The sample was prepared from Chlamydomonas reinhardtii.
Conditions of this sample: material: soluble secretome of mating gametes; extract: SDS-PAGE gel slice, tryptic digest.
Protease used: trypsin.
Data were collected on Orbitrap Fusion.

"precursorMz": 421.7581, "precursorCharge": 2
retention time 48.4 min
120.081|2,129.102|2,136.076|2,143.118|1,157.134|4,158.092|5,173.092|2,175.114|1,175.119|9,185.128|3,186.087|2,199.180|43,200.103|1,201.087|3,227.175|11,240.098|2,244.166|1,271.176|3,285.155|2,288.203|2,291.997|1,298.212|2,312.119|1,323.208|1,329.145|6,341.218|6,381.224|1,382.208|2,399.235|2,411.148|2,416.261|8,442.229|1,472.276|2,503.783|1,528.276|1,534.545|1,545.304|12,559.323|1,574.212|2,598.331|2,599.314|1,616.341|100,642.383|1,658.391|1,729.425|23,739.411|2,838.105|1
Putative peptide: LLAEQIR (firm, 99%)
Modified residues: none | Molecular formula: C37H67N11O11 | Calculated monoisotopic mass: 841.5022 Da | Intensity explained: 85% | Backbone bonds with an ion: 6 of 6 | Neutral mass: 841.502 Da
Assignments:
* 175.119 = y1+
* 288.203 = y2+
* 416.261 = y3+
* 545.304 = y4+
* 616.341 = y5+
* 729.425 = y6+
* 227.175 = b2+
* 298.212 = b3+
* 158.092 = y1-NH3+
* 271.176 = y2-NH3+
* 399.235 = y3-NH3+
* 528.276 = y4-NH3+
* 598.331 = y5-H2O+
* 599.314 = y5-NH3+
* 199.180 = a2+
* 157.134 = int(LA-CO)
* 173.092 = int(AE-CO)
* 185.128 = int(LA)
* 201.087 = int(AE)
* 329.145 = int(AEQ)
* 442.229 = int(LAEQ)